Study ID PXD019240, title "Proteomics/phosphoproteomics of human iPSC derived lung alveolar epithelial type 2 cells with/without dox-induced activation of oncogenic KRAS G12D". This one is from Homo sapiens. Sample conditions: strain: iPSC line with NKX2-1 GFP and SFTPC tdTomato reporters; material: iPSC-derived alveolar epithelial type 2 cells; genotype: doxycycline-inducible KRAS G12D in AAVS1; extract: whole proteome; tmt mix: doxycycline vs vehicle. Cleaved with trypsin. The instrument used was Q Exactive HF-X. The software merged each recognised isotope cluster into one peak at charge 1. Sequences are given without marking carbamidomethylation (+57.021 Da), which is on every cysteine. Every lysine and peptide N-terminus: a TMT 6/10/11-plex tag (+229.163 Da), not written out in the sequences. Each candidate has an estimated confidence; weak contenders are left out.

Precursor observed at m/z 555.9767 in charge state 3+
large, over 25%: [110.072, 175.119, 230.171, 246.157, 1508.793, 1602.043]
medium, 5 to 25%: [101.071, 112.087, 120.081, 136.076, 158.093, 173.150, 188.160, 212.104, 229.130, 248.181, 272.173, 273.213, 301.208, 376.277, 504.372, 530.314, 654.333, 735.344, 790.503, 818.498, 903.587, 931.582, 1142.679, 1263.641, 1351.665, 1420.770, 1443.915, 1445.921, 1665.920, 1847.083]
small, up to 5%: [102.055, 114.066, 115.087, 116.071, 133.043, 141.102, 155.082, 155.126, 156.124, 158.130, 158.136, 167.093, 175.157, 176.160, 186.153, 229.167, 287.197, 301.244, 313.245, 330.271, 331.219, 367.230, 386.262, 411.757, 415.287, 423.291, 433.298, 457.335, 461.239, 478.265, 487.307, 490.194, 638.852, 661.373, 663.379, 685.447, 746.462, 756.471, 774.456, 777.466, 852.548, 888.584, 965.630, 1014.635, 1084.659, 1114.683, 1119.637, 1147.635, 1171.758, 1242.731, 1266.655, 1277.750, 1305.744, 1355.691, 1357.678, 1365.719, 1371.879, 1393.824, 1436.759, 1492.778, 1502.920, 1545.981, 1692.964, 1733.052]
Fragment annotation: 112.087 (imm. R-NH3) | 133.043 (imm. C(cam)) | 136.076 (imm. Y) | 158.093 (y1-NH3) | 175.119 (y1) | 229.130 (y2-NH3) | 230.171 (intact tag) | 246.157 (y2) | 273.213 (a1) | 301.208 (b1) | 461.239 (b2) | 490.194 (internal PNYD) | 735.344 (y6) | 790.503 (a3) | 818.498 (b3) | 903.587 (a4) | 931.582 (b4) | 1114.683 (a6) | 1142.679 (b6) | 1277.750 (a7) | 1305.744 (b7) | 1365.719 (y9) | 1420.770 (b8) | 1665.920 (precursor)
Sequence: ACKLPNYDAR (prob. 99%)
Modified residues: only the fixed ones | Formula: C67[13C]8H122N18[15N]2O20S | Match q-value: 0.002 | Species: Homo sapiens | Measured neutral mass: 1664.908 Da